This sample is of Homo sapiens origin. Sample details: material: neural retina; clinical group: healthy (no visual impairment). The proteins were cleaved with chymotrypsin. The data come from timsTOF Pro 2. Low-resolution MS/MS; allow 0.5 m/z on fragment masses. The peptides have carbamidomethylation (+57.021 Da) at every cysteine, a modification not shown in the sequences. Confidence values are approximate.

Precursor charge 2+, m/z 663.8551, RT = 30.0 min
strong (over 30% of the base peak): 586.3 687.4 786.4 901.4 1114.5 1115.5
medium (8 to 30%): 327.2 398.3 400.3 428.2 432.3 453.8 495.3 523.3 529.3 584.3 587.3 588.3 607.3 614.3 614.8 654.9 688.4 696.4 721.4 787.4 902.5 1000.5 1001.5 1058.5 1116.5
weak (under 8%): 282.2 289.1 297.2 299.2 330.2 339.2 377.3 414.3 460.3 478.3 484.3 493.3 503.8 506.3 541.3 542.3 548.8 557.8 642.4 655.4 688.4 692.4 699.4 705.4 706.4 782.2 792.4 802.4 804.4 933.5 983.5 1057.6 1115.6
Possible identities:
1) VLGGVDVTGPHLY (99%)
Modified residues: none
Formula: C61H95N15O18
Explained intensity: 62%
Protein match: Proteasome subunit beta type-7 (PSMB7, Q99436)
Protein positions: 142-154
Organism: Homo sapiens
Observed mass: 1325.696 Da
Stretches of unproven order: H11-Y13
Interpreted peaks: 1114.5 y_11, 901.4 y_8, 687.4 y_6, 1115.5 y_11 13C, 586.3 y_5, 786.4 y_7, 654.9 prec-H2O 2+, 787.4 y_7 13C, 1000.5 y_9, 529.3 y_4, 523.3 b_6-H2O, 902.5 y_8 13C, 614.3 y_12 2+, 432.3 y_3, 1001.5 y_9 13C, 327.2 b_4, 398.3 a_5, 557.8 y_11 2+, 1057.6 y_10, 414.3 y_3-H2O, 688.4 y_6 13C, 299.2 a_4, 541.3 b_6